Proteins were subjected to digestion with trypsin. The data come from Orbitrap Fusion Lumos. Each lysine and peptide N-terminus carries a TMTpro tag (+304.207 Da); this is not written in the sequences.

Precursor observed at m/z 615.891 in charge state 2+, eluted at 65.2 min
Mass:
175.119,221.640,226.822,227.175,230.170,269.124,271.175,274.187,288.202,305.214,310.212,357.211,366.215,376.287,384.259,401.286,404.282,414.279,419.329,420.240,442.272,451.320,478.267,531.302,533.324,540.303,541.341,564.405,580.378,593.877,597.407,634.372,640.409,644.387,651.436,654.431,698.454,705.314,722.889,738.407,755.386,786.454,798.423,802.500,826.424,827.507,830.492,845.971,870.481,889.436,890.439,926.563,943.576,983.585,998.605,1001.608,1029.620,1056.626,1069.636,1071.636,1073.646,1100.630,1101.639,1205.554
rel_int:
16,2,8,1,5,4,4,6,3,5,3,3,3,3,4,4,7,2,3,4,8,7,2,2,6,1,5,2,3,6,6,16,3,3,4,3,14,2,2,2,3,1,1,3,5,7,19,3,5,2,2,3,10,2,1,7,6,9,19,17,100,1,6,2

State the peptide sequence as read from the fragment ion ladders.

The precursor appears at m/z 615.891 with charge 2+; its neutral mass is 1229.767 Da.

y ions read from the C-terminal end; the starting point is water plus a proton (19.018):
y1 175.119: +156.101 = R
y2 288.202: +113.083 = L/I
y3 401.286: +113.084 = L/I
y5 597.407: +196.121 = a gap consistent with P + V
y6 698.454: +101.047 = T
Beyond the last y ion, up to the whole peptide (MH+): 532.32 = a gap consistent with D + L/I, or E + V, after taking off the terminal +304.21

b series from the N-terminal end, starting value H+ (1.007):
b1 404.282: +403.275 = V with the terminal +304.21
b2 533.324: +129.042 = E
b3 634.372: +101.048 = T
b5 830.492: +196.120 = a gap consistent with P + V
b6 943.576: +113.084 = L/I
Last b ion to whole peptide (MH+, less water): 269.19 = a gap consistent with L/I + R

These singly charged ions give only part of the sequence: VET(196.120 Da)LLR. Each L may be isoleucine.

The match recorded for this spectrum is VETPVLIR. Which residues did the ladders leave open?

- PV: calculated 196.121, observed 196.120
Its calculated mass is 1229.767 Da, and the precursor gives 1229.767.

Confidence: very high
Matched peaks:
| m/z | ion |
|---|---|
| 175.119 | y1 |
| 271.175 | y2-NH3 |
| 288.202 | y2 |
| 305.214 | whole tag |
| 310.212 | int PVL |
| 376.287 | a1 |
| 384.259 | y3-NH3 |
| 401.286 | y3 |
| 404.282 | b1 |
| 533.324 | b2 |
| 580.378 | y5-NH3 |
| 597.407 | y5 |
| 634.372 | b3 |
| 698.454 | y6 |
| 802.500 | a5 |
| 830.492 | b5 |
| 943.576 | b6 |